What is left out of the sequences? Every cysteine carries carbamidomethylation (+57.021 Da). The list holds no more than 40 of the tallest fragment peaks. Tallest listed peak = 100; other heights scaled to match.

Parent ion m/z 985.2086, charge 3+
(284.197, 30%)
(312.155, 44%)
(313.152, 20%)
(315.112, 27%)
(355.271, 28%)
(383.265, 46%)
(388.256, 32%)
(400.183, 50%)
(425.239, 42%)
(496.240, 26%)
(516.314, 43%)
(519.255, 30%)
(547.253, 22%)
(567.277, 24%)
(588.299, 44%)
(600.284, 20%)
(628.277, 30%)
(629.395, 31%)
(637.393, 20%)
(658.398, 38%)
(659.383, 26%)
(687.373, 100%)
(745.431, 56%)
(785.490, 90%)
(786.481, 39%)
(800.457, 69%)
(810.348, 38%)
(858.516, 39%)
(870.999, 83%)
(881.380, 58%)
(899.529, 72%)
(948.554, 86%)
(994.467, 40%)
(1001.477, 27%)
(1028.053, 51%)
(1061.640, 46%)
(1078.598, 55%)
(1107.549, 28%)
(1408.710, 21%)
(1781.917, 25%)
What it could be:
- IVPVDIYVPGCPPTAEALLYGVLQLQK: 90%
Mods: only the fixed ones
Molecular formula: C138H221N31O38S
Error: +0.2 ppm
Share of listed intensity explained: 52%
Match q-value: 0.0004
Labelled peaks: 312.155 -> int PVD | 315.112 -> int PGC | 388.256 -> y3 | 425.239 -> int PVDI | 496.240 -> int PPTAE | 516.314 -> y4 | 567.277 -> int PPTAEA | 629.395 -> y5 | 637.393 -> b6 | 687.373 -> int PVDIYV | 785.490 -> y7 | 800.457 -> b7 | 870.999 -> y16 2+ | 899.529 -> b8 | 948.554 -> y8 | 1028.053 -> y19 2+ | 1061.640 -> y9

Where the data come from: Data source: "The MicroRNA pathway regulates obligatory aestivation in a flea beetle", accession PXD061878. Species of origin: Psylliodes chrysocephalus. The peptides come from proteins digested with trypsin. MS2 spectra: HCD, acquired on Q Exactive.